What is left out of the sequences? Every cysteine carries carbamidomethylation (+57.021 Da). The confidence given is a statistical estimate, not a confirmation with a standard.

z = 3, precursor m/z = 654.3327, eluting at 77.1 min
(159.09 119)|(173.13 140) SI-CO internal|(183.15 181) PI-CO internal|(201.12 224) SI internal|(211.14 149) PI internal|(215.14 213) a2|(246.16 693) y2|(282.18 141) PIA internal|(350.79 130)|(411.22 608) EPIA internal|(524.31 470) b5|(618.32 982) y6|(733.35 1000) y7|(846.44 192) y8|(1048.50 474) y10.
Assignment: IEPIAELFSDLDGSIDAR (0.90)
Modifications: none; Monoisotopic mass: 1959.9789 Da; Precursor error: -1.4 ppm; Explained intensity: 96%; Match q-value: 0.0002; Order taken from the database: I1-A5, E6-F8, S9-D10, G13-D16, A17-R18

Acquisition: The protease used was trypsin. Instrument: Q Exactive HF, HCD.